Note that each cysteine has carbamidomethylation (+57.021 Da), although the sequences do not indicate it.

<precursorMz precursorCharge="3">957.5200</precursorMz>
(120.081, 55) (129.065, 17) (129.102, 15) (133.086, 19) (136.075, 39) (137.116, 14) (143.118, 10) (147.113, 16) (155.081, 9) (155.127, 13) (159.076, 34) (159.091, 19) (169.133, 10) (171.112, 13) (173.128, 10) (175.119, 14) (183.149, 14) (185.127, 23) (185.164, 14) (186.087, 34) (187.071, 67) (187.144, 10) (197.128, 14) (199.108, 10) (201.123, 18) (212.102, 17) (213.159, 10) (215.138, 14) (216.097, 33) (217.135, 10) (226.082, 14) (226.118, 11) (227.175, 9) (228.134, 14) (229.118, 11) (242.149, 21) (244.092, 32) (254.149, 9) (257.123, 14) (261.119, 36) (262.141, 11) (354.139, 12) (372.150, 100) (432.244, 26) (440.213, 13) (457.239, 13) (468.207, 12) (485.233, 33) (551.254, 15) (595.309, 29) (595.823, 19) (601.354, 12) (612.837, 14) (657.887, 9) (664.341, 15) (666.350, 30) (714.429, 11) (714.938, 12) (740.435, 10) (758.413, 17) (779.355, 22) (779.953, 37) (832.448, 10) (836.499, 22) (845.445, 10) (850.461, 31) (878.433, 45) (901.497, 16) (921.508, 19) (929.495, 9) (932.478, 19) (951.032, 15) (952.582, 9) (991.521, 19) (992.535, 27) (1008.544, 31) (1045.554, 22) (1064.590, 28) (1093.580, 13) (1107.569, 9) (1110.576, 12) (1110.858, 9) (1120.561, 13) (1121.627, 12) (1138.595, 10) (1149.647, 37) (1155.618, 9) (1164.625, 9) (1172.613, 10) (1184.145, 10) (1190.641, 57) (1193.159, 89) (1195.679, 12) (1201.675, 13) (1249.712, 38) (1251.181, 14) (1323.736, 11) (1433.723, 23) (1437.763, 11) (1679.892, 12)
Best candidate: DAGQISGLNVLRVINEPTAAALAYGLDK as its M+1 isotope
ID confidence: probable
Not ruled out: none found
PTMs: none | Formula: C126H209N35O41 | Share of listed intensity explained: 60% | From protein: Stress-70 protein, mitochondrial (HSPA9, P38646) | Protein positions: 207-234 | Taxon: Homo sapiens | Observed mass: 2869.538 Da (M+1 peak)
Assignments:
- 147.113: y1
- 262.141: y2
- 432.244: y4
- 595.309: y5
- 666.350: y6
- 850.461: y8
- 921.508: y9
- 992.535: y10
- 1093.580: y11
- 1190.641: y12
- 595.823: y12^2
- 1433.723: y14
- 901.497: y17^2
- 1064.590: y20^2
- 1149.647: y22^2
- 1193.159: y23^2
- 1249.712: y24^2
- 187.071: b2
- 244.092: b3
- 372.150: b4
- 485.233: b5
- 612.837: b12^2
- 1323.736: b13
- 1679.892: b16
- 129.102: y1-18
- 832.448: y8-18
- 1172.613: y12-18
- 1184.145: y23-18^2
- 226.082: b3-18
- 354.139: b4-18
- 468.207: b5-17
- 159.076: a2
- 216.097: a3
- 457.239: a5
- 129.065: int(AG)
- 143.118: int(GL-28)
- 171.112: int(GL)
- 173.128: int(IS-28)
- 185.127: int(AL)
- 185.164: int(VL-28)
- 186.087: int(GQ)
- 199.108: int(PT)
- 201.123: int(IS)
- 213.159: int(VL)
- 228.134: int(LN)
- 229.118: int(LD)
- 242.149: int(QI)
- 257.123: int(AGQ)
- 136.075: imm(Y)

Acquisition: The analysed material came from Homo sapiens. Experimental condition: material: cells. Proteins were subjected to digestion with trypsin. Peptides were fragmented with HCD.